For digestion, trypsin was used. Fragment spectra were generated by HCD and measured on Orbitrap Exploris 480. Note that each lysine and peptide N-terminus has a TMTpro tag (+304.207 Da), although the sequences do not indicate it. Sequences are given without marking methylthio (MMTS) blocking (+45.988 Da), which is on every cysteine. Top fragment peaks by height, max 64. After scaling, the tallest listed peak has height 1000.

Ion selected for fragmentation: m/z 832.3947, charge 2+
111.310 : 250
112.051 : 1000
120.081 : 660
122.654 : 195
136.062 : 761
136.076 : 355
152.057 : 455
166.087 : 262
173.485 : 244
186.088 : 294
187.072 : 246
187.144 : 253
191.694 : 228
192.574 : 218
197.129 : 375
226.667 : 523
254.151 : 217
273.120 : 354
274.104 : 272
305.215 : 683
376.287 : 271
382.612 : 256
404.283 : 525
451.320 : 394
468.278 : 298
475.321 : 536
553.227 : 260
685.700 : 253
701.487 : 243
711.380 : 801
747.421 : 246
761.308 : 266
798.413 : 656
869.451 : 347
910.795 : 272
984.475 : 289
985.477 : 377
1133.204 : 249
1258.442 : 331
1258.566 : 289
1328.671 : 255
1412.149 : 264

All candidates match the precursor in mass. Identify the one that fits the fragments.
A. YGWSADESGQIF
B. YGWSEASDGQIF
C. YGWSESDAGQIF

Final answer: A, YGWSADESGQIF. Matches (b and y ions) = 6 for A, 4 for B and 4 for C.

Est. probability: 0.99
Assigned peaks: 166.087 (y1), 468.278 (b1), 711.380 (b3), 798.413 (b4), 869.451 (b5), 984.475 (b6), 273.120 (internal SGQ), 274.104 (internal SAD), 120.081 (F immonium), 136.076 (Y immonium), 305.215 (tag ion)